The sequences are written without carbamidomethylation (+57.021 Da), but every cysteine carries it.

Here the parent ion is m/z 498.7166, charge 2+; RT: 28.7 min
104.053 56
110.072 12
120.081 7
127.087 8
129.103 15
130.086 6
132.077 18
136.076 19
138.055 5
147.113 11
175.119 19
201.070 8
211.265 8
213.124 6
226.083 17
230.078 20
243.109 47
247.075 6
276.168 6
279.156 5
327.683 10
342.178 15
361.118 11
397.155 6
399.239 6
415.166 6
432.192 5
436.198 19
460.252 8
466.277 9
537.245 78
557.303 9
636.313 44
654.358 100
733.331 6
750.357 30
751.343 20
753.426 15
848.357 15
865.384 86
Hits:
#1 MN(deam)NVTCTR (confident, 98%)
Calculated monoisotopic mass: 995.4165 Da | Error: +2.2 ppm | Matched intensity: 50% | Bond coverage: 7 of 7 | Source protein: Fatty acid-binding protein 5 (FABP5, Q01469) | Location: 122-129 | Protein's organism: Homo sapiens
What each peak is:
* 865.384 = y7
* 537.245 = y4
* 104.053 = imm(M)
* 636.313 = y5
* 750.357 = y6
* 230.078 = int. N(deam)N
* 175.119 = y1
* 436.198 = y3
* 848.357 = y7-NH3
* 361.118 = b3
* 733.331 = y6-NH3
* 247.075 = b2
* 276.168 = y2

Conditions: This sample is of Homo sapiens origin. Sample details: material: stimulated saliva; extract: LysC and trypsin digest; method: nano-LC C18 reversed phase, Q Exactive HF, top12 DDA HCD. The fragments were produced by HCD.